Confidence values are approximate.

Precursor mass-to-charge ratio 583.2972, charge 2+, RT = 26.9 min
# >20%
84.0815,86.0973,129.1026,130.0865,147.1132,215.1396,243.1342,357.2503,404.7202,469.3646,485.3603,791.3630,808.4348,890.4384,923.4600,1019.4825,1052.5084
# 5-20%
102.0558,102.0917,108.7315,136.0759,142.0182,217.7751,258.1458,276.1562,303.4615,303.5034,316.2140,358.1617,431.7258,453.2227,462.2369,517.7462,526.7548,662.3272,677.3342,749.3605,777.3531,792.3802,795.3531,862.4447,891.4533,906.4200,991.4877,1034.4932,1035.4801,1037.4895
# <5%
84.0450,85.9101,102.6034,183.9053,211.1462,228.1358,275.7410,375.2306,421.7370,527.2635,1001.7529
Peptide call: IEDYRNVEK
Match confidence: 99%
Chemical formula: C50H80N14O18; Monoisotopic mass: 1164.5775 Da; Precursor mass error: +2.0 ppm; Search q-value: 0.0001; Protein's organism: Drosophila melanogaster; Neutral mass: 1164.580 Da; Residues the ladder does not order: Y4-R5
Assigned peaks: 84.0450 is E-H2O immonium, 84.0815 is K-NH3 immonium, 86.0973 is L/I immonium, 102.0558 is E immonium, 129.1026 is y_1-H2O+, 130.0865 is y_1-NH3+, 136.0759 is Y immonium, 147.1132 is y_1+, 215.1396 is a_2+, 243.1342 is b_2+, 258.1458 is y_2-H2O+, 276.1562 is y_2+, 358.1617 is b_3+, 404.7202 is y_6++, 462.2369 is y_7++, 517.7462 is y_8-H2O++, 526.7548 is y_8++, 677.3342 is b_5+, 791.3630 is b_6+, 808.4348 is y_6+, 862.4447 is a_7+, 890.4384 is b_7+, 923.4600 is y_7+, 991.4877 is a_8+, 1019.4825 is b_8+, 1034.4932 is y_8-H2O+, 1035.4801 is y_8-NH3+, 1052.5084 is y_8+

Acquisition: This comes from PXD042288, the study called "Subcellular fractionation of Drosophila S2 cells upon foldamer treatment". The biological material was derived from Drosophila melanogaster. Peptides were produced with trypsin as the protease. Instrument: Q Exactive HF; fragmentation: HCD.